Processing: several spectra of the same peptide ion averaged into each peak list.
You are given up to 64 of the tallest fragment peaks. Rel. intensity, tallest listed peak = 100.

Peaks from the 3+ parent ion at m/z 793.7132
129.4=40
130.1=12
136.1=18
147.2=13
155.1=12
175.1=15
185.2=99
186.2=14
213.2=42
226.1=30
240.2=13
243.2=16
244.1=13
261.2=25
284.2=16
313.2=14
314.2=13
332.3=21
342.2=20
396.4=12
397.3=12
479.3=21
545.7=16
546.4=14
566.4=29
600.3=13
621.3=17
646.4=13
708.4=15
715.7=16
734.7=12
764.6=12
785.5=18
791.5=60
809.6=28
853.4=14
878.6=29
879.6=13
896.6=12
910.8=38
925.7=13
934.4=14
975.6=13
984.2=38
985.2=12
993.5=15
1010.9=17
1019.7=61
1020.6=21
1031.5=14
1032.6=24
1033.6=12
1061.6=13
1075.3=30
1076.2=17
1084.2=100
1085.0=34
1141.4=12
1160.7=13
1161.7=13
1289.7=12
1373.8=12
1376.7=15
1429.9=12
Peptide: VLEAFSDRYYEQSPQSFANK
Estimated confidence: almost certain
Elemental formula: C107H155N27O35
Share of listed intensity explained: 52%
Backbone bonds with an ion: 13 of 19
Stretches of unproven order: V1-L2, S6-D7, R8-E11, P14-Q15
Annotation:
147.2	y1
261.2	y2
332.3	y3
479.3	y4
240.2	y4++
566.4	y5
791.5	y7
878.6	y8
809.6	y13++
910.8	y15++
984.2	y16++
1019.7	y17++
1084.2	y18++
213.2	b2
342.2	b3
1373.8	b11
243.2	y2-H2O
1075.3	y18-H2O++
185.2	a2
136.1	Imm-Y
879.6	y8 13C

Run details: Origin (species): Zea mays. The experiment used HCD for fragmentation. Fragment m/z values are accurate only to about 0.5.